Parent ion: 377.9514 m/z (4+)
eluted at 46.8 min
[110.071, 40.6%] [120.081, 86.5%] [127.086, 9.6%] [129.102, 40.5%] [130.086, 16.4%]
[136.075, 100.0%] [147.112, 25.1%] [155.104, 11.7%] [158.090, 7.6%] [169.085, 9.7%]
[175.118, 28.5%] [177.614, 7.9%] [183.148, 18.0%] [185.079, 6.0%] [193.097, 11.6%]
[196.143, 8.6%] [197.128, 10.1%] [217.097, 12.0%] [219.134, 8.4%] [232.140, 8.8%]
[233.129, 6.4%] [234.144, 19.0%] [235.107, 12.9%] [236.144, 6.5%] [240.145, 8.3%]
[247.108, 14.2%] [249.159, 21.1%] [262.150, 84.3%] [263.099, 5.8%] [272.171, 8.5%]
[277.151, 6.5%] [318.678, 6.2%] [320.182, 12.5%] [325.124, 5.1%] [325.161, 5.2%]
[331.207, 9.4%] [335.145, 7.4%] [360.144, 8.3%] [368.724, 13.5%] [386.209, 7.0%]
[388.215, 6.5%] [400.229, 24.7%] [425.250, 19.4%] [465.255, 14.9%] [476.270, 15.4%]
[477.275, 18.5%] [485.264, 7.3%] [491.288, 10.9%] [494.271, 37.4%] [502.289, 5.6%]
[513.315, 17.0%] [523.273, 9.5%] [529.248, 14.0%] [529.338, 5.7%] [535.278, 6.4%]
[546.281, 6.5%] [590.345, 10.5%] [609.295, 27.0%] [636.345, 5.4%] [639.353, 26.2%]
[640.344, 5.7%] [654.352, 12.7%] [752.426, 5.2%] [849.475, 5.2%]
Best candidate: M(ox)RPQMPIHQNLK
Match confidence: 0.75
Could also be: MRPQM(ox)PIHQNLK (0.15)
Positional isomers that this scan does not fully resolve.
From protein: Phosphatidylinositol-3-phosphate phosphatase MTMR1 (Mtmr1, Q9Z2C4) | Taxon: Mus musculus | Observed mass: 1507.776 Da
Identified fragments under the best match: 147.112 [y1], 502.289 [y4], 639.353 [y5], 320.182 [y5++], 752.426 [y6], 849.475 [y7], 425.250 [y7++], 529.248 [b4], 129.102 [y1-H2O], 130.086 [y1-NH3], 485.264 [y4-NH3], 546.281 [y9-NH3++], 240.145 [b2-CH4SO], 465.255 [b4-CH4SO], 110.071 [immonium H]

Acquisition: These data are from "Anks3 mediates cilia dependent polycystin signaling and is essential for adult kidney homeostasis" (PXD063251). Sample origin: Mus musculus. The sample: strain: Pkd1 flox/flox; Pax8rtTA; TetOCre; material: primary kidney cell culture; extract: anti-Anks3 immunoprecipitate, 75 kDa gel band. The proteins had been digested by trypsin. Instrument | Q Exactive Plus.